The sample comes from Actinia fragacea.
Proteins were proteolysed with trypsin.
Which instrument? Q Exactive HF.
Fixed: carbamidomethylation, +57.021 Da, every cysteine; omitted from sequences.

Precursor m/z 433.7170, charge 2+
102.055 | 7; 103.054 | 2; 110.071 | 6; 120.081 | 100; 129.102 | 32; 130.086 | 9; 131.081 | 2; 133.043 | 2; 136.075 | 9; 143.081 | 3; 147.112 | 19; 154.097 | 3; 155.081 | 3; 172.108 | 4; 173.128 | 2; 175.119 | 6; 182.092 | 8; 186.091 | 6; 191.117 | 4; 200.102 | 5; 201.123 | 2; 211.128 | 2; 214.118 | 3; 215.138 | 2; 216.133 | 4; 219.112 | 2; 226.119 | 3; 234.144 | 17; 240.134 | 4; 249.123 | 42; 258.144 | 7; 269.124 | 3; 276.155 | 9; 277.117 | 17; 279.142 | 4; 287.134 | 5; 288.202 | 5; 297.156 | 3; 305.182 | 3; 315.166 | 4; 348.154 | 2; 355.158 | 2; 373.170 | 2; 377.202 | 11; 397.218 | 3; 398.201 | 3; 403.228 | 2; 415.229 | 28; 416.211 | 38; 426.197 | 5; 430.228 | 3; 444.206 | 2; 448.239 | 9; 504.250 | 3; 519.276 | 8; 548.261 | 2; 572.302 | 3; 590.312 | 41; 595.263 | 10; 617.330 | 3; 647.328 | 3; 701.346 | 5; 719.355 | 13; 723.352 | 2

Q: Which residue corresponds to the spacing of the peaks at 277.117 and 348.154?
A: The match is alanine (A): gap 71.037, residue mass 71.037.

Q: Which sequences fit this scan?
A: FEAAATEK (very high)

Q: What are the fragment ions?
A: Imm-E (102.055), Imm-F (120.081), y1-H2O (129.102), y1-NH3 (130.086), internal-AA (143.081), y1 (147.112), internal-AAA (214.118), a2 (249.123), y2-H2O (258.144), y2 (276.155), b2 (277.117), internal-AAAT (315.166), b3 (348.154), internal-AATE (373.170), y3 (377.202), y4-H2O (430.228), y4 (448.239), y5 (519.276), y6-H2O (572.302), y6 (590.312), y7-H2O (701.346), y7 (719.355)

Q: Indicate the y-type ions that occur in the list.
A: y1, y2, y3, y4, y5, y6 and y7.

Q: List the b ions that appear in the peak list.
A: b2 and b3.